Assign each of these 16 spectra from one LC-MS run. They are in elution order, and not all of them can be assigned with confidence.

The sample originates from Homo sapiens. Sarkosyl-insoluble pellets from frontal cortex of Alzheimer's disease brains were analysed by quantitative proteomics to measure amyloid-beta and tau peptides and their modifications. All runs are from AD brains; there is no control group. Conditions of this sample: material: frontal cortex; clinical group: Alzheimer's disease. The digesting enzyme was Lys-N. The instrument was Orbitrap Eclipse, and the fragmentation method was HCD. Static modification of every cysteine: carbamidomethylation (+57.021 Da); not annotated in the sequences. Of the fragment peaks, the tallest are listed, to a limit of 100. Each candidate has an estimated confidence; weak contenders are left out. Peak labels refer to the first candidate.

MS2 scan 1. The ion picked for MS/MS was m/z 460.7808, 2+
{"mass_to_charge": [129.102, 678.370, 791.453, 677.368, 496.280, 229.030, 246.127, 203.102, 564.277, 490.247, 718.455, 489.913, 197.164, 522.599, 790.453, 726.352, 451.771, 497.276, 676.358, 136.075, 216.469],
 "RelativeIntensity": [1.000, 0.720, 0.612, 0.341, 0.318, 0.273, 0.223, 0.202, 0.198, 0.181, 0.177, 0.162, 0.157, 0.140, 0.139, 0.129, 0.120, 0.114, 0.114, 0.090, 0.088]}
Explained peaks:
y2 203.102
y5 496.280
b7 718.455
y7-NH3 678.370
precursor-H2O(2+) 451.771
Shortlist:
- KPAKPPVSP 35%

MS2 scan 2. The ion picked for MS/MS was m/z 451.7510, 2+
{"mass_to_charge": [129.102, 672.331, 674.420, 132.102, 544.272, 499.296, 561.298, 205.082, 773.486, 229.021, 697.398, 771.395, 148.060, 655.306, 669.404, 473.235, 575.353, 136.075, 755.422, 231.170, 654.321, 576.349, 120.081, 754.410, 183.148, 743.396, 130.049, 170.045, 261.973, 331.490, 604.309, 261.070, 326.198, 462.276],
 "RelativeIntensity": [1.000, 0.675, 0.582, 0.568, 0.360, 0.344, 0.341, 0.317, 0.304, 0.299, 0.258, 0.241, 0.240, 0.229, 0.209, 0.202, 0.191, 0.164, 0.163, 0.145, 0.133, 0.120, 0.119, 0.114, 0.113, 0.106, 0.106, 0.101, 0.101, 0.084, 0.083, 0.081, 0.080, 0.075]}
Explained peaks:
y1 132.102
y2 231.170
b4 473.235
b5 544.272
b6 672.331
b7 771.395
b6-H2O 654.321
b6-NH3 655.306
Shortlist:
- KSQEAQVL 90%
Explained intensity: 31%
Organism: Homo sapiens
Residues the ladder does not order: K1-E4

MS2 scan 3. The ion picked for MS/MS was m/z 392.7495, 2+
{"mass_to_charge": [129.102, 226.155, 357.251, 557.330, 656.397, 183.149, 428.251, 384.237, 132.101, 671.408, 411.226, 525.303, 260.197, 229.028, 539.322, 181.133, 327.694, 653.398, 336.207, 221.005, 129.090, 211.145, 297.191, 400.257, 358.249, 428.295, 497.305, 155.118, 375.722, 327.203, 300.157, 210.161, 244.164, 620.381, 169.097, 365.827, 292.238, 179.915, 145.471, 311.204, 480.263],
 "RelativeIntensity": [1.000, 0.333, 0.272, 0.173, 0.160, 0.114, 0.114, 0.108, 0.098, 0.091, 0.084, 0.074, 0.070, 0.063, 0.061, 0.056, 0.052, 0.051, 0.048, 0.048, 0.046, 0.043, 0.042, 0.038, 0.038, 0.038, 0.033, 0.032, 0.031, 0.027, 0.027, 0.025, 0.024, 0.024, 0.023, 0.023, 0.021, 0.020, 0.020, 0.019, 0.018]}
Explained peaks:
y1 132.101
y2 260.197
y3 357.251
y5 557.330
y6 656.397
b4 428.251
b5 525.303
b6 653.398
b6(2+) 327.203
y5-H2O 539.322
b2-H2O 210.161
b2-NH3 211.145
b4-NH3 411.226
a4 400.257
a5 497.305
precursor-NH3(2+) 384.237
internal APK 297.191
internal VEA 300.157
Shortlist:
- KVEAPKL 90%
Explained intensity: 41%
Organism: Homo sapiens
Residues the ladder does not order: E3-A4

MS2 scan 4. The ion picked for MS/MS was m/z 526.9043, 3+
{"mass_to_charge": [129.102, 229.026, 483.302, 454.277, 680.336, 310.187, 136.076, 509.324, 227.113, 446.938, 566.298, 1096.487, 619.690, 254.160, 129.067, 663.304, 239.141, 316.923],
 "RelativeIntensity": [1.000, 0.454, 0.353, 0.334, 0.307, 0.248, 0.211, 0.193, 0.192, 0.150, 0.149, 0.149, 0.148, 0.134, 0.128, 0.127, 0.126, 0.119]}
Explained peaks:
b2(2+) 129.102
b5 680.336
Shortlist:
- KKFM[+15.9949]EDGLEGMMF 20%
- KKFMEDGLEGMM[+15.9949]F 10%
- KKFMEDGLEGM[+15.9949]MF 10%

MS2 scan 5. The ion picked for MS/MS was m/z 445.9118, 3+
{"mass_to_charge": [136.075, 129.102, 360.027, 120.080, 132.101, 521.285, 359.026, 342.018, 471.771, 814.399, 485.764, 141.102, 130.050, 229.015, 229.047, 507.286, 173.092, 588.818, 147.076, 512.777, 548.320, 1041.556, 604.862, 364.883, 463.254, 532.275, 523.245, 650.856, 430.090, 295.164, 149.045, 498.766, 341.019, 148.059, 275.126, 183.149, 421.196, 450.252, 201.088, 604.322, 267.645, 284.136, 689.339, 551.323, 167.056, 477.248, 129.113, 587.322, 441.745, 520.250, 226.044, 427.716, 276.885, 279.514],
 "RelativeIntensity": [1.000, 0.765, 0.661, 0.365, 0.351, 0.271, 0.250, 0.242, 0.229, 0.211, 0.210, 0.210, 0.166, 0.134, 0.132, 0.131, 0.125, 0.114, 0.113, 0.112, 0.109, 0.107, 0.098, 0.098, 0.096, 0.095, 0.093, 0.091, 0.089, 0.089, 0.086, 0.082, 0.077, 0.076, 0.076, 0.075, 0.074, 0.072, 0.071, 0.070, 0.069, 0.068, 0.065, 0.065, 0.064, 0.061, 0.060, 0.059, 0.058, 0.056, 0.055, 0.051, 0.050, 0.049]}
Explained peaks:
y1 132.101
y2 295.164
y10(2+) 604.322
b7(2+) 450.252
b8(2+) 485.764
b9 1041.556
b9(2+) 521.285
b8-NH3(2+) 477.248
b9-NH3(2+) 512.777
imm. R 129.113
imm. Y 136.075
Shortlist:
- KVLQRNCAAYL 75%
- KVIQRNCAAYL 20%

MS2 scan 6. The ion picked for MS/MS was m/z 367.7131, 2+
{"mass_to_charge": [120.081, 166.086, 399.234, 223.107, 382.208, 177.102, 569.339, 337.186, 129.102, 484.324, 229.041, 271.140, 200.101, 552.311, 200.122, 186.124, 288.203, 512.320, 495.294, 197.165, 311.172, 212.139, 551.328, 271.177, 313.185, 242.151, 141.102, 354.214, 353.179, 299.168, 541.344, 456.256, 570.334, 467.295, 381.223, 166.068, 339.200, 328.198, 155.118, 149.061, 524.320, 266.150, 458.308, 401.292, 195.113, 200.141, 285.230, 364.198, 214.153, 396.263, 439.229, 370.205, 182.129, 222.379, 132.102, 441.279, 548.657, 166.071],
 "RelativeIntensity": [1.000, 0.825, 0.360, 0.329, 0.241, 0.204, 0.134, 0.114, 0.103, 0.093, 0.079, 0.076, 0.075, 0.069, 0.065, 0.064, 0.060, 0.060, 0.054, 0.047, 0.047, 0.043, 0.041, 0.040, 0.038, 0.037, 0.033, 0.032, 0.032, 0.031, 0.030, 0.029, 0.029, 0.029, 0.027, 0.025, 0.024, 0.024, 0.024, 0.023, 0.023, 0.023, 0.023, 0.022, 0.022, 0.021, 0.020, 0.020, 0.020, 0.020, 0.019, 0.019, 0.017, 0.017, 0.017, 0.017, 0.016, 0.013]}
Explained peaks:
y1 166.086
y2 223.107
b2 200.141
b3 271.177
b4 399.234
b4(2+) 200.122
b5 512.320
b6 569.339
b2-H2O 182.129
b4-H2O 381.223
b4-NH3 382.208
b5-NH3 495.294
b6-H2O 551.328
b6-NH3 552.311
a5 484.324
a6 541.344
internal AQ 200.101
internal QL-CO 214.153
internal QL 242.151
internal AAQ 271.140
internal AQL 313.185
internal AQLG 370.205
imm. F 120.081
Shortlist:
- KAAQLGF 85%
Explained intensity: 73%
Residues the ladder does not order: K1-A2

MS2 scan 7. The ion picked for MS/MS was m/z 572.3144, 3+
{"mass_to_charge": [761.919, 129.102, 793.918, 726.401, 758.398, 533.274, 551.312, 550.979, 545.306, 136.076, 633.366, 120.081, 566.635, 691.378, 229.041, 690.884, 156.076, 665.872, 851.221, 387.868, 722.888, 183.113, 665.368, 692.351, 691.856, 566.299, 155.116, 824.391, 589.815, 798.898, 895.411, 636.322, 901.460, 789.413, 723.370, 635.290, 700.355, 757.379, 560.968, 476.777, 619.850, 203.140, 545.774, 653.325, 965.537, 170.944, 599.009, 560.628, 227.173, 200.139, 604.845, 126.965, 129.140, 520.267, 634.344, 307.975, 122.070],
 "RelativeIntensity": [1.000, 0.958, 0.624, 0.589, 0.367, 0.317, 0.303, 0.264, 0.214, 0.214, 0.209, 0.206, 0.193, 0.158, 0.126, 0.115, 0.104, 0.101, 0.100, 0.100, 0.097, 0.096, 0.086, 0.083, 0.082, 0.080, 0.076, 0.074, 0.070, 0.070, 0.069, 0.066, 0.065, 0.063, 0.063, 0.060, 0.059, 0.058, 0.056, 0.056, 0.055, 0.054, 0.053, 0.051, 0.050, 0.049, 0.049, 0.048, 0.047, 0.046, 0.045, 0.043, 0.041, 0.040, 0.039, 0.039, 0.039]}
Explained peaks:
y2 203.140
y12(2+) 665.368
y13(2+) 722.888
y14(2+) 758.398
y15(2+) 793.918
b2 200.139
b13(2+) 700.355
y9-NH3 965.537
y12-CH4SO(2+) 633.366
y13-CH4SO(2+) 690.884
y14-CH4SO(2+) 726.401
y15-CH4SO(2+) 761.919
b2-NH3 183.113
precursor-CH4SO(3+) 550.979
precursor-NH3(3+) 566.635
precursor-CH4SO(3+) isotope 551.312
y12(2+) isotope 665.872
Shortlist:
- KAADM[+15.9949]LSGPRRAEILA 90%
Explained intensity: 50%
Organism: Homo sapiens
Residues the ladder does not order: M5-E13, L15-A16

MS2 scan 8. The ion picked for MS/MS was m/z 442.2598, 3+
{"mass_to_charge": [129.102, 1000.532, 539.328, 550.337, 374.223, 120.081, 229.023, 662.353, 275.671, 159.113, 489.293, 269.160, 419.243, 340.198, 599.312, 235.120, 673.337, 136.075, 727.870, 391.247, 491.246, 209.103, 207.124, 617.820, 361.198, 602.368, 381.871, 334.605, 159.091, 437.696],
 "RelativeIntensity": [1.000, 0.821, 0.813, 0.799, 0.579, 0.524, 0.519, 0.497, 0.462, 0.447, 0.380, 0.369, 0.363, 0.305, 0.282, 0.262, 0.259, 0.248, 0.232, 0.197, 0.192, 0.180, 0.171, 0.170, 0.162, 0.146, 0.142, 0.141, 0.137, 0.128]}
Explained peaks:
y2 269.160
y3 340.198
y5 550.337
y5(2+) 275.671
b2(2+) 129.102
b5 662.353
internal PIAH 419.243
imm. F 120.081
Shortlist:
- KKFEEIPIAHI 95%
Explained intensity: 40%
Organism: Homo sapiens
Residues the ladder does not order: F3-E5, P7-I8, H10-I11

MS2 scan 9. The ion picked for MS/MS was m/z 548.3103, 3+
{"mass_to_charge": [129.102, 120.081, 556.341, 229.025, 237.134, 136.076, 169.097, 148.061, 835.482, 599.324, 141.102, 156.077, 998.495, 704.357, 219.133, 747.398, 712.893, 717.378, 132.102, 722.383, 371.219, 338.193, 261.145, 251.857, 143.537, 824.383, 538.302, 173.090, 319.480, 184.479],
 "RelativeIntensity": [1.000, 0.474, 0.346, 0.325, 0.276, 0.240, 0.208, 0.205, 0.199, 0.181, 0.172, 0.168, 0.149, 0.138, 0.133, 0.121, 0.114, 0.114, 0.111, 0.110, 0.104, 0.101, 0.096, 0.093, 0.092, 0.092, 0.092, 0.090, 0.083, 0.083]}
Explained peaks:
y1 132.102
y2 219.133
y6 717.378
y13(2+) 722.383
b6 556.341
b11(2+) 599.324
b13(2+) 712.893
b14-H2O(2+) 747.398
Shortlist:
- KALSGVLEQDRVQSL 90%
Explained intensity: 22%
Organism: Homo sapiens
Residues the ladder does not order: K1-A2, L3-V6, L7-Q9, D10-R11, V12-Q13

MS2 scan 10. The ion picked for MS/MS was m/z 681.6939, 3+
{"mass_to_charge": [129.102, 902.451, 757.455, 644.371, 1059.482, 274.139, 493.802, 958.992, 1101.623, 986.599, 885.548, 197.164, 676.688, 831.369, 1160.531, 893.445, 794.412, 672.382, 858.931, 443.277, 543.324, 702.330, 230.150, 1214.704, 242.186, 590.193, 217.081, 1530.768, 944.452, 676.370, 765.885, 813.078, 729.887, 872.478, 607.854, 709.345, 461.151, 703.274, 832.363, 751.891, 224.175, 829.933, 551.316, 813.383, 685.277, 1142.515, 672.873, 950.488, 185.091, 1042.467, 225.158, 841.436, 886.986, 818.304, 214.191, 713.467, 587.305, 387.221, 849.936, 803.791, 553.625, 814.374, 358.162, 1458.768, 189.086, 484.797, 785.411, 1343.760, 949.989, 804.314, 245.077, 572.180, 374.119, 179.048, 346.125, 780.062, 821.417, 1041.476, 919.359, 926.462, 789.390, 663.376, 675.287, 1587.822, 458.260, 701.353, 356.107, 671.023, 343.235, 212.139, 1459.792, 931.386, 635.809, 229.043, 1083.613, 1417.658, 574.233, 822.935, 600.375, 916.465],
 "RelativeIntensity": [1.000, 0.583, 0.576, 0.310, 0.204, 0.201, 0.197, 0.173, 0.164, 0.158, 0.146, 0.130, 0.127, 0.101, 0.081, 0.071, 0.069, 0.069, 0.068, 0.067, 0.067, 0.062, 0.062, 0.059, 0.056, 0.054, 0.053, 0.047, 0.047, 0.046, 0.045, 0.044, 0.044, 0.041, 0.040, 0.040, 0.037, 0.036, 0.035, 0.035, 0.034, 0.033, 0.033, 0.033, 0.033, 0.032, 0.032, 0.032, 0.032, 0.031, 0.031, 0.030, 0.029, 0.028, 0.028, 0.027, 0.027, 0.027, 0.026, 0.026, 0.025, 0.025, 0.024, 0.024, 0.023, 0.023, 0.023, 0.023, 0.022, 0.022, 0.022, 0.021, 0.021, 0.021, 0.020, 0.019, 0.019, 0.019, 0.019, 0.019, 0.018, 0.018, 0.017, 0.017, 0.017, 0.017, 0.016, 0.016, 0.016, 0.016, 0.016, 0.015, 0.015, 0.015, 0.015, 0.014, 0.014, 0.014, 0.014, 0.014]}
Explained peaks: nothing assigned
Shortlist: no peptide assigned
Seems to contain ions of: KISEEDELDTKLTRIPSA, 3+, precursor 682.36. Ions: b2 242.186, y3 274.139, y4 387.221, b4 458.260, y5 543.324, b5 587.305, y6 644.371, b6 702.330, y7 757.455, b7 831.369, y8 885.548, b8 944.452, y9 986.599, b9 1059.482, y10 1101.623, b10 1160.531, y11 1214.704, y12 1343.760, y14 1587.822

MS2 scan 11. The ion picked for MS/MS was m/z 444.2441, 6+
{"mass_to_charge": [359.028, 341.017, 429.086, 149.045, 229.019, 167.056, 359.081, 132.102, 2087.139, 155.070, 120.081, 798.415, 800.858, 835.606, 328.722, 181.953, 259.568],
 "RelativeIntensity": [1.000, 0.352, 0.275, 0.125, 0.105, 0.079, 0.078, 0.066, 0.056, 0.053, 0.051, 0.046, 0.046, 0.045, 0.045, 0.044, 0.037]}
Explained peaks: nothing assigned
Shortlist: unassigned

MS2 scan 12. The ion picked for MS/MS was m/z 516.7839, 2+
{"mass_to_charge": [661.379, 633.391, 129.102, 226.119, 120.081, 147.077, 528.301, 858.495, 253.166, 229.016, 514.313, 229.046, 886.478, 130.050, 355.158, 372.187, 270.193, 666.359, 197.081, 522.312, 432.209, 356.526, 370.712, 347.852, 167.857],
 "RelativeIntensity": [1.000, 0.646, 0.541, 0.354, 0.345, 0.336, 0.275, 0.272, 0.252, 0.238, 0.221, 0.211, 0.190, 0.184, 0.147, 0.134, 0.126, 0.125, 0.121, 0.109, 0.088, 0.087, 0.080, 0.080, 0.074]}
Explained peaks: nothing assigned
Shortlist: none found

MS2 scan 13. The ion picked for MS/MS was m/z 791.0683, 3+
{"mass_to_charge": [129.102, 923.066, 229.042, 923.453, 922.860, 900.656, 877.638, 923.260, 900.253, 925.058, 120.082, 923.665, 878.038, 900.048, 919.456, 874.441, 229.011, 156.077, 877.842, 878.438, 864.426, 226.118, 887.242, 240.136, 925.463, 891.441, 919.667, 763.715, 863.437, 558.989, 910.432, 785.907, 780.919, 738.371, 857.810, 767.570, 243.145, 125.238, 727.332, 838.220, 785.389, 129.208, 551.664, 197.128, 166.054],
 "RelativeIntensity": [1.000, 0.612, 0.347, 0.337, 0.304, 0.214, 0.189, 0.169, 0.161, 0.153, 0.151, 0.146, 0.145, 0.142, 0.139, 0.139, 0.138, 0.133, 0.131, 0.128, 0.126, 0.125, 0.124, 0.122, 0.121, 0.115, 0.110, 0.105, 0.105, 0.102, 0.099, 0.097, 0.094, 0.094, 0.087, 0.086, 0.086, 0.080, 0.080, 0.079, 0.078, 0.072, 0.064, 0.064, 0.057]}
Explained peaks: nothing assigned
Shortlist: no peptide assigned

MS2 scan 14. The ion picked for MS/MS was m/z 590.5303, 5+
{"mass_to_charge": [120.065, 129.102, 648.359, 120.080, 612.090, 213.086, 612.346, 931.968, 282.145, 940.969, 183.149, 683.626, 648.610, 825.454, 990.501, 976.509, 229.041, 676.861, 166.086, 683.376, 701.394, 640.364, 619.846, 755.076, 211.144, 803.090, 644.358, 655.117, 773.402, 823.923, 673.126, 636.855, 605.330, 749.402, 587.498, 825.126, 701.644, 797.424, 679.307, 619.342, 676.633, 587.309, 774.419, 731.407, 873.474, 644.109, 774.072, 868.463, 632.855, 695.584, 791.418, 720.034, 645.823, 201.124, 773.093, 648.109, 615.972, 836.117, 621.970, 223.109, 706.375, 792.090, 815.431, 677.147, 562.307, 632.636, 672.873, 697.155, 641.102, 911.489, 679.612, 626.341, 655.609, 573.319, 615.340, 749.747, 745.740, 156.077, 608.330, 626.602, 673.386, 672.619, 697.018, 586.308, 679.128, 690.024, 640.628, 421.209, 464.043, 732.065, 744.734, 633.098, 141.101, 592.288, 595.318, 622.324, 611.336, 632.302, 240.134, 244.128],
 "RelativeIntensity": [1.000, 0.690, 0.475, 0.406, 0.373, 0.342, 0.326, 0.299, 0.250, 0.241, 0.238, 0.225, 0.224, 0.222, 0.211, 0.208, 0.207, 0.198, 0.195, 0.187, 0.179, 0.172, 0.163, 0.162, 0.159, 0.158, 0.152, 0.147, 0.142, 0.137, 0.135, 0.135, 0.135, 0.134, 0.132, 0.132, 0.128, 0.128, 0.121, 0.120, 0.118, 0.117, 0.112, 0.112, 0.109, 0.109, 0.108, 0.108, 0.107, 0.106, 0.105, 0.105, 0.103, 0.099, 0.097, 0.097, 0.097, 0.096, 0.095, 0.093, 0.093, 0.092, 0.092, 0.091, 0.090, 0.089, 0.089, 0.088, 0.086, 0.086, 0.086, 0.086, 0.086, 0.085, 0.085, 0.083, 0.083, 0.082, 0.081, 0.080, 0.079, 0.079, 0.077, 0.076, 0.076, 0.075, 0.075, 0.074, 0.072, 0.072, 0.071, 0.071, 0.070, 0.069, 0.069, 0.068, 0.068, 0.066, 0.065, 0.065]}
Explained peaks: nothing assigned
Shortlist: none found

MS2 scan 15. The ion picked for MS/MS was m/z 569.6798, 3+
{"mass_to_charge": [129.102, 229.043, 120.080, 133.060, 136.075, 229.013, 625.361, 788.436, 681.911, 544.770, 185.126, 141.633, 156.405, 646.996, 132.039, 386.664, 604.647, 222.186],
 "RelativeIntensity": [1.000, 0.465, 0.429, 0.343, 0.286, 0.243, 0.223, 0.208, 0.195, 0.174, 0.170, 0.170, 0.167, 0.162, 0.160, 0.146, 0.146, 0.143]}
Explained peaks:
y1 133.060
b12(2+) 625.361
b13(2+) 681.911
Shortlist:
- KVAIVKPGVPMEIVLN 60%

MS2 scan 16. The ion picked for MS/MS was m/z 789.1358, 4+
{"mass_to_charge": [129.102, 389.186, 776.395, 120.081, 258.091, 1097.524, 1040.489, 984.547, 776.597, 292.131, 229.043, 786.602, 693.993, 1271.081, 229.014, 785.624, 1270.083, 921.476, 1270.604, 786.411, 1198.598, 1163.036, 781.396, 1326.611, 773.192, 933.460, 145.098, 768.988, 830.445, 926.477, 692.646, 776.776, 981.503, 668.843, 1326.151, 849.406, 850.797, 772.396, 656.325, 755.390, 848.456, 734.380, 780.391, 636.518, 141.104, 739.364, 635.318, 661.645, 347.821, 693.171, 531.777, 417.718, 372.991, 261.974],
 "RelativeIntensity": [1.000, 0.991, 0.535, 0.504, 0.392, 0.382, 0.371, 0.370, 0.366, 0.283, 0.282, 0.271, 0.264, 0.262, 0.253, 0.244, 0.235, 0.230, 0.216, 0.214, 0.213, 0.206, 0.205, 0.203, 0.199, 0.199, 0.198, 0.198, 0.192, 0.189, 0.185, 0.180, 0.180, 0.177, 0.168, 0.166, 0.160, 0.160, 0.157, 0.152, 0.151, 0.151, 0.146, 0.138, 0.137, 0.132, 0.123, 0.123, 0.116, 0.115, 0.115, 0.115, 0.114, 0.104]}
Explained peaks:
y2 292.131
y3 389.186
y7 830.445
b17(2+) 1040.489
b17(3+) 693.993
b21(2+) 1270.083
b22(2+) 1326.611
imm. F 120.081
Shortlist:
- KVKEFCENLSADCRENVIMSQILPCI 60%